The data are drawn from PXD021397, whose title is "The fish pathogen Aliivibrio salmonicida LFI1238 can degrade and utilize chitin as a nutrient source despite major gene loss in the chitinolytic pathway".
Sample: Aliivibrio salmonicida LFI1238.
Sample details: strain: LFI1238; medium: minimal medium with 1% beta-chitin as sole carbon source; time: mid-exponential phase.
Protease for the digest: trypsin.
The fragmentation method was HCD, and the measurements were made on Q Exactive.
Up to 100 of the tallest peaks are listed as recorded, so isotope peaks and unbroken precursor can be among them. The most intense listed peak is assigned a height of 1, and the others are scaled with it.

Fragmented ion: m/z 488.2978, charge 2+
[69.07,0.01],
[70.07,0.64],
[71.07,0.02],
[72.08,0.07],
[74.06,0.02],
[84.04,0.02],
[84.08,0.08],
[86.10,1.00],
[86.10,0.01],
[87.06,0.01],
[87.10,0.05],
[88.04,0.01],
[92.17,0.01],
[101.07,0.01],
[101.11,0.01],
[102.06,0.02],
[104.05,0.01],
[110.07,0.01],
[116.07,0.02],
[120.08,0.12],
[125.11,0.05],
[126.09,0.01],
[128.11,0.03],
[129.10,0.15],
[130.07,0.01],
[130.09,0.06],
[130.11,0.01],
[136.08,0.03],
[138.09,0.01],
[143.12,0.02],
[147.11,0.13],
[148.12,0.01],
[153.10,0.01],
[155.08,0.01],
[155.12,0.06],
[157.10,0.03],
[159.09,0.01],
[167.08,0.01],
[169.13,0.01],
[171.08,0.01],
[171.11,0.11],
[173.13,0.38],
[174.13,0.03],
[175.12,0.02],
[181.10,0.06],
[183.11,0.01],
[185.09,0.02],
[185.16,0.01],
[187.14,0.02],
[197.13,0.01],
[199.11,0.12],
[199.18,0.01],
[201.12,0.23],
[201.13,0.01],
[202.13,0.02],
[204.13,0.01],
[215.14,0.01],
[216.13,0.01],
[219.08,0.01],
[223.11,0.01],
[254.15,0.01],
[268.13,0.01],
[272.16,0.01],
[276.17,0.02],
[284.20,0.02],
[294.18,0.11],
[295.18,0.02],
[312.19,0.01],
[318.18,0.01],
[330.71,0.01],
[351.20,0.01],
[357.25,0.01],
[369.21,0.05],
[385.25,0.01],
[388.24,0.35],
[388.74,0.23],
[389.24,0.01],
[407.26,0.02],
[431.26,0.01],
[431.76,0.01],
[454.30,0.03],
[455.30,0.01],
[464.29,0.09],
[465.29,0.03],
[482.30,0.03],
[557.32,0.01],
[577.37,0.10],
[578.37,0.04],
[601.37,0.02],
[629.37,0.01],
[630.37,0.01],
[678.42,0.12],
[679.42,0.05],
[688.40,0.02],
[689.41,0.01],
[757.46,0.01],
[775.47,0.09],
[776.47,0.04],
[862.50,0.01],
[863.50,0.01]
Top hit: LSPTLGLFK - 99%
Chemical formula: C47H78N10O12
Calculated monoisotopic mass: 974.5801 Da
Explained intensity: 88%
Protein match: Aldehyde-alcohol dehydrogenase (adhE, B6ENP6)
Protein positions: 337-345
Measured neutral mass: 974.581 Da
Order not fixed by the main ion series: none
Matched peaks: 147.11 -> y1 +K, 294.18 -> y2 +F, 407.26 -> y3 +L, 464.29 -> y4 +G, 577.37 -> y5 +L, 678.42 -> y6 +T, 775.47 -> y7 +P, 388.24 -> y7++, 862.50 -> y8 +S, 431.76 -> y8++, 201.12 -> b2 +LS, 129.10 -> y1-H2O, 130.09 -> y1-NH3, 276.17 -> y2-H2O, 330.71 -> y6-H2O++, 757.46 -> y7-H2O, 183.11 -> b2-H2O, 173.13 -> a2, 143.12 -> LG-CO internal, 157.10 -> SP-CO internal, 167.08 -> SP-H2O internal, 171.11 -> LG internal, 181.10 -> PT-H2O internal, 185.09 -> SP internal, 187.14 -> TL-CO internal, 197.13 -> TL-H2O internal, 199.11 -> PT internal, 215.14 -> TL internal, 254.15 -> TLG-H2O internal, 272.16 -> TLG internal, 284.20 -> LGL internal, 312.19 -> PTL internal, 318.18 -> GLF internal, 369.21 -> PTLG internal, 385.25 -> TLGL internal, 431.26 -> LGLF internal, 482.30 -> PTLGL internal, 629.37 -> PTLGLF internal, 70.07 -> P immonium, 74.06 -> T immonium, 84.08 -> K-NH3 immonium, 86.10 -> L/I immonium, 101.11 -> K immonium, 120.08 -> F immonium, 71.07 -> P immonium 13C, 87.10 -> L/I immonium 13C, 130.11 -> y1-H2O 13C, 148.12 -> y1 13C, 174.13 -> a2 13C, 202.13 -> b2 13C, 295.18 -> y2 13C, 388.74 -> y7++ 13C, 389.24 -> y7++ 13C2, 465.29 -> y4 13C, 578.37 -> y5 13C, 630.37 -> PTLGLF internal 13C, 679.42 -> y6 13C, 776.47 -> y7 13C